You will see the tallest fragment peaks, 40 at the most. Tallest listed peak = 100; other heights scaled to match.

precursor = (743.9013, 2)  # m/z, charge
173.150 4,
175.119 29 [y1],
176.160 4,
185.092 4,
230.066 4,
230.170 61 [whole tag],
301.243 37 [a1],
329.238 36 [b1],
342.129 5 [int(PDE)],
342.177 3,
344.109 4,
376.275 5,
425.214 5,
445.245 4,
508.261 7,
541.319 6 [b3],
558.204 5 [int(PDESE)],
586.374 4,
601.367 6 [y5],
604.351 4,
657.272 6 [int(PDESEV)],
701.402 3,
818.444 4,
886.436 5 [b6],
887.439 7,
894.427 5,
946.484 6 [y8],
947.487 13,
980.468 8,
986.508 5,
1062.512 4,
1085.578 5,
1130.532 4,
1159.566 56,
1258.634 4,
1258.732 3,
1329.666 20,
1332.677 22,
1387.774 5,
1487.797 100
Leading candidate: (tmt)-VPDESEVVVER
Conf.: fairly confident
Modifications: a TMT 6/10/11-plex tag on the N-terminus
Precursor mass error: +0.2 ppm
Bond coverage: 4 of 10
Protein match: Protein-glutamine gamma-glutamyltransferase E (TGM3, Q08188)
Observed mass: 1485.788 Da
Order not shown by the fragments: P2-D3, E4-E6, V7-E10

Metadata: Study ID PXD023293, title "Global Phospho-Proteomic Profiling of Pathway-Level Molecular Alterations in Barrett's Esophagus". The sample was taken from Homo sapiens. Sample conditions: material: esophageal biopsy; multiplexed: Barrett's esophagus, paired adjacent normal and non-Barrett's control biopsies. Protease: trypsin. Tandem mass spectra were obtained on Q Exactive HF-X. Fragments with a clear isotope pattern were recalculated as singly charged ions.